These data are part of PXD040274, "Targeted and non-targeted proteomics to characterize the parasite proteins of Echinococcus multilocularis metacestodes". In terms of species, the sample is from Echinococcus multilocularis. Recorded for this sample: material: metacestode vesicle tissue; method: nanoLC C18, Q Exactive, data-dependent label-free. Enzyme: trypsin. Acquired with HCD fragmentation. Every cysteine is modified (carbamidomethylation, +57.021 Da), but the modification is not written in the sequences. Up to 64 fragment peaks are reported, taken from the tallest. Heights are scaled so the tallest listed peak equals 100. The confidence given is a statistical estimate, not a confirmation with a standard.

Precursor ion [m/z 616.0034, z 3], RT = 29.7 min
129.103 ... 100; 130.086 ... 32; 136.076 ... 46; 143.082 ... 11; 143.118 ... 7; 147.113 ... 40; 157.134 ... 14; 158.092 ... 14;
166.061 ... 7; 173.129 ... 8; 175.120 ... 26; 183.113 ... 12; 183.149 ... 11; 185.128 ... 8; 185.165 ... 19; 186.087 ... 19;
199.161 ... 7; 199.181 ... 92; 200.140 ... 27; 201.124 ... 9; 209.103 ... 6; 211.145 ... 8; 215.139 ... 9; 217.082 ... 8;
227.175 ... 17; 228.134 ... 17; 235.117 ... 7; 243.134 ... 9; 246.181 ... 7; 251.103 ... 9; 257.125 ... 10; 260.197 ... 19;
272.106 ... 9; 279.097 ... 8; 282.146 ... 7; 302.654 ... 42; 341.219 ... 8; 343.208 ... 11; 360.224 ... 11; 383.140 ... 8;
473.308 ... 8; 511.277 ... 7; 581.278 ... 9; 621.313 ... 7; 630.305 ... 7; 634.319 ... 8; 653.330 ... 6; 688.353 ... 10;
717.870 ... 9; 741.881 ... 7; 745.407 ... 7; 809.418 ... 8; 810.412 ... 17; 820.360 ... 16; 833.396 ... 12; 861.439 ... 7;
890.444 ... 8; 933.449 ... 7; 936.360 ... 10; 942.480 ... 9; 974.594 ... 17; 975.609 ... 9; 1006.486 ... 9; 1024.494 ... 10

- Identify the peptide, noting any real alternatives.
  IINADSEEPKYIINVK - 0.99

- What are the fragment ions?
  129.103 is y1-18, 130.086 is y1-17, 136.076 is imm Y, 147.113 is y1, 199.181 is a2, 227.175 is b2, 246.181 is y2, 341.219 is b3, 360.224 is y3, 473.308 is y4, 717.870 is y12^2+, 810.412 is y14^2+, 974.594 is y8

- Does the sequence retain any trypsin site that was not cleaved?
  1 found, after K10.